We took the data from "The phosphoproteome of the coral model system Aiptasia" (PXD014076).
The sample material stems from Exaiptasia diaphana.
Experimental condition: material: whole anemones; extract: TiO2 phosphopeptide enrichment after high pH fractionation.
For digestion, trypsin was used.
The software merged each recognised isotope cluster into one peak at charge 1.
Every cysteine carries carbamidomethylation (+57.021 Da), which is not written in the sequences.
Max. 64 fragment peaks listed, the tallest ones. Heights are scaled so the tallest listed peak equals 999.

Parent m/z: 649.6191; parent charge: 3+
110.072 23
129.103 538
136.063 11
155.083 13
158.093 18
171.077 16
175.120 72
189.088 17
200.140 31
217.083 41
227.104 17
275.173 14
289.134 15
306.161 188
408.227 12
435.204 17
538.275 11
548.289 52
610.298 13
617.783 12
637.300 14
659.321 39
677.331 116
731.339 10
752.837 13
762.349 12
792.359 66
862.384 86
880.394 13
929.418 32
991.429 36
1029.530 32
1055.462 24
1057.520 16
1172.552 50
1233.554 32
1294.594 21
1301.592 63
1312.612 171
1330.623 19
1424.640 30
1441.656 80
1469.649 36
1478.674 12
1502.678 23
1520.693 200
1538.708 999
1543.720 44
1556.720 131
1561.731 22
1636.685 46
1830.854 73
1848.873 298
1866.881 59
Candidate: [Gln->pyro-Glu]-QAKPETRGS[Phospho]HDEIEMR - 80%; [Gln->pyro-Glu]-QAKPET[Phospho]RGSHDEIEMR - 20%
Source protein: PLAT domain-containing protein (A0A913YSR0); Position in protein: 1817-1832; Neutral mass: 1945.835 Da
Labelled peaks under the best match:
110.072 23 imm. H
129.103 538 ?
136.063 11 ?
155.083 13 a2
158.093 18 y1-17
171.077 16 ?
175.120 72 y1
189.088 17 ?
200.140 31 int AK
217.083 41 ?
227.104 17 int PE
275.173 14 ?
289.134 15 y2-17
306.161 188 y2
408.227 12 b4
435.204 17 y3
538.275 11 ?
548.289 52 y4
610.298 13 ?
617.783 12 ?
637.300 14 ?
659.321 39 y5-18
677.331 116 y5
731.339 10 ?
752.837 13 ?
762.349 12 ?
792.359 66 y6
862.384 86 ?
880.394 13 ?
929.418 32 y7
991.429 36 ?
1029.530 32 ?
1055.462 24 y9-98
1057.520 16 b10-98
1172.552 50 b11-98
1233.554 32 ?
1294.594 21 ?
1301.592 63 b12-98
1312.612 171 y11-98
1330.623 19 ?
1424.640 30 ?
1441.656 80 y12-98
1469.649 36 ?
1478.674 12 ?
1502.678 23 ?
1520.693 200 ?
1538.708 999 y13-98
1543.720 44 b14-98
1556.720 131 ?
1561.731 22 ?
1636.685 46 y13
1830.854 73 ?
1848.873 298 ?
1866.881 59 ?